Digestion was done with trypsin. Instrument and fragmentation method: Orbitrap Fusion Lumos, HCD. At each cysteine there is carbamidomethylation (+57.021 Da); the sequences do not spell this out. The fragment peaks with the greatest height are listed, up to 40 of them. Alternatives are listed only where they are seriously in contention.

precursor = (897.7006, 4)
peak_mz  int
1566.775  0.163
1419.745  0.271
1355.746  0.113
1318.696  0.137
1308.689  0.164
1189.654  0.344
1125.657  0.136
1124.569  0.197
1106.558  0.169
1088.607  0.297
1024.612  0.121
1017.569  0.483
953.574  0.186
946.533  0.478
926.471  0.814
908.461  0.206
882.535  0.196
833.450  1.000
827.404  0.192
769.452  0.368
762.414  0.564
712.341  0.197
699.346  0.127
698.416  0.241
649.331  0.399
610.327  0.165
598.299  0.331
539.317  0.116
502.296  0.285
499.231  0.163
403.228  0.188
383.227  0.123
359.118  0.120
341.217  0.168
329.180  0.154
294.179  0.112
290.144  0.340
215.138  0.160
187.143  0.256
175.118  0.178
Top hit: TLNPLCQVPTLALENDEIM[Oxidation]TETAAIALM[Oxidation]VLDR (99%)
PTMs: oxidation on M19 and oxidation on M28; Theoretical neutral mass: 3586.7933 Da; Matched intensity: 94%; Backbone bonds with an ion: 22 of 31; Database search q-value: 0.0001; Residues whose order the peaks leave open: T1-L2, P4-L5, P9-T10, L11-A12, L13-I18
Labelled peaks: 833.450 [y7]; 926.471 [b8]; 762.414 [y6]; 1017.569 [y9]; 946.533 [y8]; 649.331 [y5]; 769.452 [y7-64]; 1189.654 [y11]; 290.144 [y2]; 598.299 [PLCQV internal]; 1088.607 [y10]; 502.296 [y4]; 1419.745 [y13]; 187.143 [a2]; 698.416 [y6-64]; 908.461 [b8-18]; 1124.569 [b10]; 882.535 [y8-64]; 827.404 [b7]; 403.228 [y3]; 953.574 [y9-64]; 175.118 [y1]; 1106.558 [b10-18]; 1308.689 [b12]; 1566.775 [y14]; 499.231 [PLCQ internal]; 215.138 [b2]; 329.180 [b3]; 1318.696 [y12]; 1125.657 [y11-64]; 699.346 [b6]; 383.227 [PTLA internal]; 1024.612 [y10-64]; 359.118 [END internal]; 539.317 [b5]; 1355.746 [y13-64]